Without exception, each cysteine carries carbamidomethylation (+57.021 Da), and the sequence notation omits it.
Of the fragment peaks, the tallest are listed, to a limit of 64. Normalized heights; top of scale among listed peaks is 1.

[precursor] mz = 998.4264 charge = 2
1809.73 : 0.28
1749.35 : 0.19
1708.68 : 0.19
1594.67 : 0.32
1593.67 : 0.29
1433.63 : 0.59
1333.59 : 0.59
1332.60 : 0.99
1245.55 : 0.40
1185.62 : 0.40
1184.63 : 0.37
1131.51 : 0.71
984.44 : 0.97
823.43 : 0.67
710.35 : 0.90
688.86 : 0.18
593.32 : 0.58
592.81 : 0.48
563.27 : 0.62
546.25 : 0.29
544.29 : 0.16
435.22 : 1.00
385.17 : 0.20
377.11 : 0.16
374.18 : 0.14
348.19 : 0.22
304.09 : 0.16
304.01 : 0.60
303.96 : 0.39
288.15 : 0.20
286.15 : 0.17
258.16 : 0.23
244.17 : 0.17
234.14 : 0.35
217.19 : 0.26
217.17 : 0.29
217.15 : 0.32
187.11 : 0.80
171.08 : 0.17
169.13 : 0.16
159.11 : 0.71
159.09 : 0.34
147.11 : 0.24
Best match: not identified

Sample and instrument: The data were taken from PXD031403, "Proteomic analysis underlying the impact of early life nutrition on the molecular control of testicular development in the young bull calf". Taxon: Bos taurus. Sample conditions: material: testes parenchyma. The proteins underwent trypsin digestion. Instrument: Q Exactive; fragmentation: HCD.